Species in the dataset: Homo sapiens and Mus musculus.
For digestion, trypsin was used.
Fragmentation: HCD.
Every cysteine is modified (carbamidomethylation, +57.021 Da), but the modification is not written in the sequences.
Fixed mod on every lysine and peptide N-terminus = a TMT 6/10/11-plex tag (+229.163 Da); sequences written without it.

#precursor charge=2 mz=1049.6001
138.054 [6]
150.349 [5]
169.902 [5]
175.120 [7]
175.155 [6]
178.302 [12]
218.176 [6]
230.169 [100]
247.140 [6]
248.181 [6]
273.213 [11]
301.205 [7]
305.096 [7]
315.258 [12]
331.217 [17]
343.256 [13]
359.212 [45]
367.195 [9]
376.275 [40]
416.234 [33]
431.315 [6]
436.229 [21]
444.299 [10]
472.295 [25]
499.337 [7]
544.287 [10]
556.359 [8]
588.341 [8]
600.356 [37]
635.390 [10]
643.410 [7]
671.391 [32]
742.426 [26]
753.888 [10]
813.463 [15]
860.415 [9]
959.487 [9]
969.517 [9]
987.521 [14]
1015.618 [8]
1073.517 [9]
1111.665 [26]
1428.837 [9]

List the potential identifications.
1) EIQAAASSPPATQQLK (prob. 99%)

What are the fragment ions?
- cleaved tag, 230.17
- a1, 331.22
- b1, 359.21
- internal-PPAT, 367.20
- y1, 376.28
- a2, 444.30
- b2, 472.30
- b3, 600.36
- b4, 671.39
- b5, 742.43
- b6, 813.46
- b8-H2O, 969.52
- b8, 987.52
- y8, 1111.67

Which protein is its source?
U3 small nucleolar RNA-associated protein 25 homolog (Utp25, Q8BTT6, Mus musculus), residues 218 to 233.

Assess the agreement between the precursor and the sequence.
The expected m/z is 1049.5991, making the error +1.0 ppm.

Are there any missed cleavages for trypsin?
Zero missed sites.